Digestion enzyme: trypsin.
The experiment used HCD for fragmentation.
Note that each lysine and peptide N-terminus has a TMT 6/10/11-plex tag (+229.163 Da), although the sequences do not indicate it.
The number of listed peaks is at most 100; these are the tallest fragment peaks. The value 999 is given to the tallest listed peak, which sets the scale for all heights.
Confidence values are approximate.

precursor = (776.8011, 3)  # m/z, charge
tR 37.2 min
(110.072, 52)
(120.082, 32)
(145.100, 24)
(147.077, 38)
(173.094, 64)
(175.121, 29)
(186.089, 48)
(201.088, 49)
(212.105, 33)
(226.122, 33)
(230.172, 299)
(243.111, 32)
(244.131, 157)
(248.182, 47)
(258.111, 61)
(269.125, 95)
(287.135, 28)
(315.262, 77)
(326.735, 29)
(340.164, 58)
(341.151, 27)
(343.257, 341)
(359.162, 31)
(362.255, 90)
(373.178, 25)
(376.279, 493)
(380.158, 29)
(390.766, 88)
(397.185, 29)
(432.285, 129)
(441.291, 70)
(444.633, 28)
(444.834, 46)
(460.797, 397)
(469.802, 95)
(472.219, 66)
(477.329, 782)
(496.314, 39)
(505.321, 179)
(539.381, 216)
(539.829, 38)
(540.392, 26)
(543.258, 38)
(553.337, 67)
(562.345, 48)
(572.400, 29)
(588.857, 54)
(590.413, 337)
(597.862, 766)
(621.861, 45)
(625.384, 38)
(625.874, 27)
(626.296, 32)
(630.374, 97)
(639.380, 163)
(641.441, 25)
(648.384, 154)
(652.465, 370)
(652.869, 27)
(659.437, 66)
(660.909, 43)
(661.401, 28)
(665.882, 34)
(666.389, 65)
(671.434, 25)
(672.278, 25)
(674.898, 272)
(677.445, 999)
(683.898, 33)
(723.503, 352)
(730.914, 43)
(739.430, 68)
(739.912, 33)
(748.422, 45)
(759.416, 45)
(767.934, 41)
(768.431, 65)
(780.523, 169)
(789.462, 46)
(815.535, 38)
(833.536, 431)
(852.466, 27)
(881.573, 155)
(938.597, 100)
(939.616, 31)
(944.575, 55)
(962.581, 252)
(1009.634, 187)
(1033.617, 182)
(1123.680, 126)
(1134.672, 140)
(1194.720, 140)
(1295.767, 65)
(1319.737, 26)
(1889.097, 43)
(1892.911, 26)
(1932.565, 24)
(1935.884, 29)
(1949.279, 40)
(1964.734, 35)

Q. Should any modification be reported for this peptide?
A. No modifications to list.

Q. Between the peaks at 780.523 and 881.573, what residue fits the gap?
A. A residue mass of 101.048, that of threonine (T), matches the observed gap of 101.050.

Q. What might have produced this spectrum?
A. IPVIAGTGANATAEGVSLTK (confidence 99%)

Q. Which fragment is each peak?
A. y4 at 677.445 | y2 at 477.329 | y1 at 376.279 | y6 at 833.536 | b4 at 652.465 | b5 at 723.503 | b1 at 343.257 | y3 at 590.413 | intact tag at 230.172 | y7 at 962.581 | b3 at 539.381 | b9 at 1009.634 | y8 at 1033.617 | b6 at 780.523 | internal-ATA at 244.131 | b7 at 881.573 | y9 at 1134.672 | b11 at 1194.720 | b10 at 1123.680 | b8 at 938.597 | internal-NAT-H2O at 269.125 | a1 at 315.262 | y4-H2O at 659.437 | b12 at 1295.767 | internal-AT at 173.094 | internal-AEG at 258.111 | y7-H2O at 944.575 | internal-AE at 201.088 | internal-AN at 186.089 | internal-ATA-H2O at 226.122 | internal-GAN at 243.111 | internal-TAEG at 359.162 | y3-H2O at 572.400 | internal-NAT at 287.135 | y11 at 1319.737 | internal-ATAE at 373.178 | internal-AT-CO at 145.100